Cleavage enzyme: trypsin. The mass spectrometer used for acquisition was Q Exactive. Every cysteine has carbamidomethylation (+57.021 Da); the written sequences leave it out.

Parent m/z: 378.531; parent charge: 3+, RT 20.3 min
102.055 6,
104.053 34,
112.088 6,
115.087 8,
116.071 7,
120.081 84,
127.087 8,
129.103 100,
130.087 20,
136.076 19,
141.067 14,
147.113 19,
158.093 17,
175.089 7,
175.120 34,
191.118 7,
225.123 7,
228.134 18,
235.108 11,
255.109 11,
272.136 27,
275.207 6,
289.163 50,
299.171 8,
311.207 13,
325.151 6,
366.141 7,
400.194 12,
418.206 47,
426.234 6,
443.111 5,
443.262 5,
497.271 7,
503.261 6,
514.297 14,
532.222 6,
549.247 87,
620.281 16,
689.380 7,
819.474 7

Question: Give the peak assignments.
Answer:
* 175.120 = y1 +R
* 289.163 = y2 +N
* 418.206 = y3 +E
* 549.247 = y4 +M
* 620.281 = y5 +A
* 443.262 = b4
* 514.297 = b5 +A
* 158.093 = y1-NH3
* 272.136 = y2-NH3
* 400.194 = y3-H2O
* 532.222 = y4-NH3
* 311.207 = b3-H2O
* 426.234 = b4-NH3
* 497.271 = b5-NH3
* 228.134 = int(LN)
* 299.171 = int(LNA)
* 102.055 = imm E
* 104.053 = imm M
* 112.088 = imm R-NH3

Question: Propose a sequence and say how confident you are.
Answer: SKLNAAMENR, 95%

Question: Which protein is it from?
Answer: AAA family ATPase (FUT82_08665, A0AAE6ITI1, Treponema phagedenis), residues 519 to 528; number of other genes with the same peptide: 1.

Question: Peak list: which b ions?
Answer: b4 and b5.

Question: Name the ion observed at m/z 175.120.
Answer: Ion y1 is the peak at m/z 175.120: the last residue (R), charge 1+.